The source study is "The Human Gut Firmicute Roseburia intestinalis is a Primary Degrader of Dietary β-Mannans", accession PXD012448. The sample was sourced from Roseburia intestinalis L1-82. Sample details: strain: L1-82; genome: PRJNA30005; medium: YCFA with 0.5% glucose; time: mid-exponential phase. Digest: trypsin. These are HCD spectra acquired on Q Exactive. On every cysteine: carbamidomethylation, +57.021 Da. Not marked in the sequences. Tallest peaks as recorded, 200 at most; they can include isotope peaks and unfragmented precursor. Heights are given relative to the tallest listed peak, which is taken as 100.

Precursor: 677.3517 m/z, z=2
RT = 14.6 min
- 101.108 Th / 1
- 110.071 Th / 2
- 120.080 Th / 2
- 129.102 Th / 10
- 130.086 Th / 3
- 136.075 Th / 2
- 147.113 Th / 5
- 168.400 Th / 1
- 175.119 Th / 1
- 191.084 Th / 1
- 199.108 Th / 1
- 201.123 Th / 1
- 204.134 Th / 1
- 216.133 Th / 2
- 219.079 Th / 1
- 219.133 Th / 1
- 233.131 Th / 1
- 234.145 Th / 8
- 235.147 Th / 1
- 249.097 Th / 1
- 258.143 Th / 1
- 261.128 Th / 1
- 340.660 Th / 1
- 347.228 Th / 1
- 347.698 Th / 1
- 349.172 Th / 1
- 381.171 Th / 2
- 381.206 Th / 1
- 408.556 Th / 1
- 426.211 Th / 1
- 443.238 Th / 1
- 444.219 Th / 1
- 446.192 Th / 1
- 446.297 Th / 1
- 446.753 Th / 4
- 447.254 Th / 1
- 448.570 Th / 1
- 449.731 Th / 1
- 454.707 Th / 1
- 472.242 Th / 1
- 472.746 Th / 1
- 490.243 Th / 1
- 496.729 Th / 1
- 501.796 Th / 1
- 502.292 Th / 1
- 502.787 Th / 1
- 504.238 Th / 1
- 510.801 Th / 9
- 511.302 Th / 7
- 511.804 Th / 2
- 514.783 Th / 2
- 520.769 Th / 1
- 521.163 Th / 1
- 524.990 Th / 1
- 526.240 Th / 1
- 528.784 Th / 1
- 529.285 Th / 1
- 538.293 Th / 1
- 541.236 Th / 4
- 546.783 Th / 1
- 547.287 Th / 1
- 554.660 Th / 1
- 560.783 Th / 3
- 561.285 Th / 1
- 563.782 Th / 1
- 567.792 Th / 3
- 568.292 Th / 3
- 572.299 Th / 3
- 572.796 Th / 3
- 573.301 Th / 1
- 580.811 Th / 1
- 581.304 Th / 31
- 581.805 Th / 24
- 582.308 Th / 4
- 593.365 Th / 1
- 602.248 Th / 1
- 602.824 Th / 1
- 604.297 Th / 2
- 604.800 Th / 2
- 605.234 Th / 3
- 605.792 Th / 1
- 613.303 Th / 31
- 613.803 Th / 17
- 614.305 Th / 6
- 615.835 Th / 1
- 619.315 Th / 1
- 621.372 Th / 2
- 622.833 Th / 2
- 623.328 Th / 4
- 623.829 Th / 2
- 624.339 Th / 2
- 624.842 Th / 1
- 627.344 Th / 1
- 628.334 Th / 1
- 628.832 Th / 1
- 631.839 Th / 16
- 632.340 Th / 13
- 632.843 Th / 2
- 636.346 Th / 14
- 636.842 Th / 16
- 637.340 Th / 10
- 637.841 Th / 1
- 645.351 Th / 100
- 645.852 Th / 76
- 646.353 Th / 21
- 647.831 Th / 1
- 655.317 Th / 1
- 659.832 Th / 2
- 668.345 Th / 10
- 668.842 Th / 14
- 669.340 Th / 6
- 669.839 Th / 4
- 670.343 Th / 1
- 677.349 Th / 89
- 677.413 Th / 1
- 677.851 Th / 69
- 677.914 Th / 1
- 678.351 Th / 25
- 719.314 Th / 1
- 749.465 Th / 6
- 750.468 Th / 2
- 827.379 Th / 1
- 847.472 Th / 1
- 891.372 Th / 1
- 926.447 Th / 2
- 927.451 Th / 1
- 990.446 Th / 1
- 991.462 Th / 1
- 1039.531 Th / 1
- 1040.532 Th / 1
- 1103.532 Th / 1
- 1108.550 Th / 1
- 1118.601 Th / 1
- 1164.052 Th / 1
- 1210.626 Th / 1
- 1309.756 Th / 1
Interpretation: M[Oxidation]ADRDRFVLSK (99%)
Modifications: oxidation on M1
Theoretical neutral mass: 1352.6871 Da
Intensity explained: 66%
Organism: Roseburia intestinalis
Order not fixed by the main ion series: M1-A2, R4-D5
Ions assigned: 101.108 = imm(K), 120.080 = imm(F), 129.102 = y1-H2O, 130.086 = y1-NH3, 147.113 = y1, 191.084 = a2, 216.133 = y2-H2O, 219.079 = b2, 234.145 = y2, 235.147 = y2 iso1, 347.228 = y3, 381.171 = b6^2, 426.211 = b4-CH4SO, 446.192 = b7-NH3^2, 446.297 = y4, 454.707 = b7^2, 501.796 = y8-H2O^2, 502.292 = y8-NH3^2, 504.238 = b8^2, 510.801 = y8^2, 511.302 = y8^2 iso1, 511.804 = y8^2 iso2, 541.236 = b5-CH4SO, 560.783 = b9^2, 561.285 = b9^2 iso1, 593.365 = y5, 604.297 = b10^2, 604.800 = b10^2 iso1, 605.234 = b5, 645.351 = precursor-CH4SO^2, 645.852 = precursor-CH4SO^2 iso1, 646.353 = precursor-CH4SO^2 iso2, 668.345 = precursor-H2O^2, 668.842 = precursor-NH3^2, 669.340 = precursor-NH3^2 iso1, 669.839 = precursor-NH3^2 iso2, 670.343 = precursor-NH3^2 iso3, 677.349 = precursor^2, 677.851 = precursor^2 iso1, 678.351 = precursor^2 iso2, 749.465 = y6, 750.468 = y6 iso1, 847.472 = y7-NH3, 891.372 = b7-NH3, 990.446 = b8-NH3, 1103.532 = b9-NH3, 1118.601 = y9-NH3